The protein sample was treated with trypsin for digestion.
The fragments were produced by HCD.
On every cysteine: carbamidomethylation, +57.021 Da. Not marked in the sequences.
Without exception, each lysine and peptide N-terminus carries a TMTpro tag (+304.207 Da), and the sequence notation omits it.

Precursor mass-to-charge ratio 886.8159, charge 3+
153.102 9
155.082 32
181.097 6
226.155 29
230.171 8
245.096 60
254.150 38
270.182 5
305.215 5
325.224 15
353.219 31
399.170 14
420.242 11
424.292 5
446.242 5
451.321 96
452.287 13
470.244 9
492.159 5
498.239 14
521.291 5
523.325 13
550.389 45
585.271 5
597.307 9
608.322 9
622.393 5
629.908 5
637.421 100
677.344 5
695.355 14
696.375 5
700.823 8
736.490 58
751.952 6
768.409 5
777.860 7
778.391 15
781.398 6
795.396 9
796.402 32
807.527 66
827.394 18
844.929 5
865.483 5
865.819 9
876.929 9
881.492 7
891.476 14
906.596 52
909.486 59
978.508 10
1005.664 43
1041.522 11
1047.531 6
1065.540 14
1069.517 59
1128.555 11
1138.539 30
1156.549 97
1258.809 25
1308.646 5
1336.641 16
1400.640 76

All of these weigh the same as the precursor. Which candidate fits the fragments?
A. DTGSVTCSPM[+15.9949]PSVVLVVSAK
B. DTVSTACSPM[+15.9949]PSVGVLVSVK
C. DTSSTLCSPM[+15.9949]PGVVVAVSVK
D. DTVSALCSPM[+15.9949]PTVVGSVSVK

(C)
Matching the b and y ions to the spectrum gives 4 for A, 7 for B, 19 for C and 6 for D.

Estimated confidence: 95%
Assigned peaks: y3 at 637.421; b8 at 1156.549; y1 at 451.321; b10 at 1400.640; y5 at 807.527; int(PM[+15.9949]) at 245.096; b6 at 909.486; b7 at 1069.517; y4 at 736.490; y6 at 906.596; y2 at 550.389; y7 at 1005.664; int(PGV) at 254.150; b5 at 796.402; int(PG) at 155.082; int(PGVV) at 353.219; b8-18 at 1138.539; y10 at 1258.809; b10-64 at 1336.641; b5-18 at 778.391; b6-18 at 891.476; int(PM[+15.9949]PG) at 399.170; int(PM[+15.9949]PGV) at 498.239; b4 at 695.355; int(PGVVV) at 452.287; int(PGVVVA) at 523.325; a8 at 1128.555; b1 at 420.242; a7 at 1041.522; b3 at 608.322; precursor-64^3+ isotope at 865.819; int(PM[+15.9949]PGVV) at 597.307; a6 at 881.492; y12^2+ at 751.952; int(VVA) at 270.182; int(CSPM[+15.9949]) at 492.159; y10^2+ at 629.908; cleaved tag at 305.215; b4-18 at 677.344; a5 at 768.409; precursor-64^3+ at 865.483; b2 at 521.291